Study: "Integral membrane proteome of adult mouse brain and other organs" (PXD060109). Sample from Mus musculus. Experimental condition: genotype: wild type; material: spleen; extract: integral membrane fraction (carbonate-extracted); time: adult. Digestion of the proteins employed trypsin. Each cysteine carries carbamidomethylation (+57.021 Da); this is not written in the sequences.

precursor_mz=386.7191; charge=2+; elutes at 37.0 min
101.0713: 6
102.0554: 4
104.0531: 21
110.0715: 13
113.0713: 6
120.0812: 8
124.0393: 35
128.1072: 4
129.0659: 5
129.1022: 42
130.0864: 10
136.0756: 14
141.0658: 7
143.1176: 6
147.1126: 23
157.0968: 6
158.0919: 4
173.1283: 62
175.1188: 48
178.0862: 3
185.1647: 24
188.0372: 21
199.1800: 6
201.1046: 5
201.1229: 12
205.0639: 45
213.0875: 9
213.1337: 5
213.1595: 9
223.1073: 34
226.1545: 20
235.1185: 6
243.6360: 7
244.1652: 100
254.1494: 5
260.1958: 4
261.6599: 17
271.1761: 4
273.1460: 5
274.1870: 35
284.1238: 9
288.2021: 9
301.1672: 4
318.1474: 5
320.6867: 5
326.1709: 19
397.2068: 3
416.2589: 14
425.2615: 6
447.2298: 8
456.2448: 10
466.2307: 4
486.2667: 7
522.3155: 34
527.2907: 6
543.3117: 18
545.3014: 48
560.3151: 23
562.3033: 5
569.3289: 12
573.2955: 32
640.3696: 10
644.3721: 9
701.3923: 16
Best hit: AGVEQLR
Certainty: 0.99
Other possibilities: -
Modifications: none; Elemental formula: C32H57N11O11; Monoisotopic mass: 771.4239 Da; Error: -0.3 ppm; Cleavages seen: 6 of 6; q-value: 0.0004; From protein: Phosphatidylglycerophosphatase and protein-tyrosine phosphatase 1 (Ptpmt1, Q66GT5); Organism: Mus musculus; Measured neutral mass: 771.424 Da; Residues the ladder does not order: none
Peak assignments: a(2) = 101.0713, imm. E = 102.0554, b(2) = 129.0659, y(1)-NH3 = 158.0919, y(1) = 175.1188, y(2)-NH3 = 271.1761, y(2) = 288.2021, y(3) = 416.2589, y(4)-H2O = 527.2907, y(4) = 545.3014, y(5) = 644.3721, y(6) = 701.3923